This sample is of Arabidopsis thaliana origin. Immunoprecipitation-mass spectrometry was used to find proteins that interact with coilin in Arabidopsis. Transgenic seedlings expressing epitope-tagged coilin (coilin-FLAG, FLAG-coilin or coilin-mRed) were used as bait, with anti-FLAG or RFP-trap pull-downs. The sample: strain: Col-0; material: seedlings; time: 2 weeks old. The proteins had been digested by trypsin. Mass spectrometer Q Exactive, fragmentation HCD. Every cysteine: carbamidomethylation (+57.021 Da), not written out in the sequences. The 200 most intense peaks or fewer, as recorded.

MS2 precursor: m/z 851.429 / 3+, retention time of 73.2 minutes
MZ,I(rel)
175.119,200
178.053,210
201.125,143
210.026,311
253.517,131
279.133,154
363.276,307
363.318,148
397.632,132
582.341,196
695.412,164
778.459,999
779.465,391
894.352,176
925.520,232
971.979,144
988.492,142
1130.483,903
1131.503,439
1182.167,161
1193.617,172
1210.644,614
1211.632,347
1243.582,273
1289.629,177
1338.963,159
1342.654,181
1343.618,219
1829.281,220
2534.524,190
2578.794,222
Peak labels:
y1 175.119
y4 582.341
y6 778.459
y6 isotope 779.465
y7 925.520
b9 1130.483
y10-NH3 1193.617
y10 1210.644
b10 1243.582
b11 1342.654
Best candidate: FYTREGNFDLVGNNFPVFFIR (confidence 90%)
Mods: none; Chemical formula: C122H170N30O31; Calculated monoisotopic mass: 2551.2648 Da; Bond coverage: 7 of 20; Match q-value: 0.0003; Observed mass: 2551.265 Da